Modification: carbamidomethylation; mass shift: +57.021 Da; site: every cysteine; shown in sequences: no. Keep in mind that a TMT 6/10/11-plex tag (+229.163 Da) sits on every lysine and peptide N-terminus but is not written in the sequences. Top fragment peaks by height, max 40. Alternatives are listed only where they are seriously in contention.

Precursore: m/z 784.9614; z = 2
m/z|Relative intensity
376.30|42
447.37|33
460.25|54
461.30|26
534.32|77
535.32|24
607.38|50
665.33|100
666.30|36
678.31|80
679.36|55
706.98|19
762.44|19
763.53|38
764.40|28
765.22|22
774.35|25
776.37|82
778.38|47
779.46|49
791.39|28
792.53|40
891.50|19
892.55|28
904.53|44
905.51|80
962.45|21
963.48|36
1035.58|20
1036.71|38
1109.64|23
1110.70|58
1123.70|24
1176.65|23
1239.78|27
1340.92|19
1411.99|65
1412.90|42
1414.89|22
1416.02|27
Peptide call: TEFALLMSAK (confidence 99%)
Calculated mass: 1567.9049 Da; Mass error: +2.1 ppm; Intensity explained: 44%; Residues the ladder does not order: T1-E2
Assignments: 376.30 y1, 447.37 y2, 534.32 y3, 665.33 y4, 778.38 y5, 891.50 y6, 962.45 y7, 1109.64 y8, 460.25 b2, 607.38 b3, 678.31 b4, 791.39 b5, 904.53 b6, 1035.58 b7, 535.32 y3 M+1, 666.30 y4 M+1

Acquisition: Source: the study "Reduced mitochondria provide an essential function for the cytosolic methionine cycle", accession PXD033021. The specimen is from Paratrimastix pyriformis. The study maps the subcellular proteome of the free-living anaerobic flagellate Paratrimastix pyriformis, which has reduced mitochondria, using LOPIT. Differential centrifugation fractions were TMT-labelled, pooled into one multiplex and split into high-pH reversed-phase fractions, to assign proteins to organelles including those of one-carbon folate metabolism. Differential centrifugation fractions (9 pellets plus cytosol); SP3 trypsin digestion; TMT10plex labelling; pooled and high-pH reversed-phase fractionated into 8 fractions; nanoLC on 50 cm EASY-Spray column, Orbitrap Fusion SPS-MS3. The sample: material: cells; tmt channels: differential centrifugation subcellular fractions (LOPIT). Digestion: trypsin. Fragmentation was carried out by CID, with Orbitrap Fusion as the instrument. Fragment m/z values are accurate only to about 0.5.